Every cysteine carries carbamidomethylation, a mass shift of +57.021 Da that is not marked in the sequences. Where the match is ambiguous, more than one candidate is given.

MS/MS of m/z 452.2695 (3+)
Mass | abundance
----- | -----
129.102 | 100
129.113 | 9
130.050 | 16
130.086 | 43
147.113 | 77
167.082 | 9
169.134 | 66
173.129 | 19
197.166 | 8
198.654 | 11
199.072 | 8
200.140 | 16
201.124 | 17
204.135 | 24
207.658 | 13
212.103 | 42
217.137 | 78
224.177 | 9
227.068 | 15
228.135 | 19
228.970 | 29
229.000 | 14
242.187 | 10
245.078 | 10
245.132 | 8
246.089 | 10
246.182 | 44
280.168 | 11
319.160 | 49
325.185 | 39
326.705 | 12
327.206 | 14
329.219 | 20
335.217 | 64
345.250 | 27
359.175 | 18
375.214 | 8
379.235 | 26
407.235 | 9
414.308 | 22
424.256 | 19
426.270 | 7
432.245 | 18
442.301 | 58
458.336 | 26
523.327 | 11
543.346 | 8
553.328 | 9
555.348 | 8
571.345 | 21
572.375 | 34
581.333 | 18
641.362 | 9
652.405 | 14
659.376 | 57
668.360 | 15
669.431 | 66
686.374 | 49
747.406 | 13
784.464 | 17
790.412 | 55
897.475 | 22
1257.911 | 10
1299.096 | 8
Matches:
1. KLSIEDPNLVVK [0.99]
Modified residues: none
Molecular formula: C61H107N15O19
Calculated monoisotopic mass: 1353.7868 Da
Intensity explained: 61%
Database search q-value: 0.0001
Precursor neutral mass: 1353.787 Da
Labelled peaks: y1-H2O+ = 129.102, y1-NH3+ = 130.086, y1+ = 147.113, y3++ = 173.129, internal NL-CO = 200.140, internal LS = 201.124, internal PN = 212.103, b2-H2O+ = 224.177, internal ED-H2O = 227.068, internal NL = 228.135, b2+ = 242.187, internal ED = 245.078, y2+ = 246.182, internal PNL = 325.185, y6-NH3++ = 326.705, internal NLV = 327.206, b3+ = 329.219, y6++ = 335.217, y3+ = 345.250, a4+ = 414.308, internal PNLV = 424.256, internal NLVV = 426.270, b4+ = 442.301, y4+ = 458.336, internal PNLVV = 523.327, y5-NH3+ = 555.348, b5+ = 571.345, y5+ = 572.375, y6-NH3+ = 652.405, b6-H2O+ = 668.360, y6+ = 669.431, b6+ = 686.374, y7+ = 784.464, b8+ = 897.475

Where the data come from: Sample details: organism: Metallosphaera javensis; material: whole cells; treatment: none (host monoculture). The proteins underwent trypsin digestion. Acquisition details: instrument Orbitrap Exploris 480, fragmentation HCD.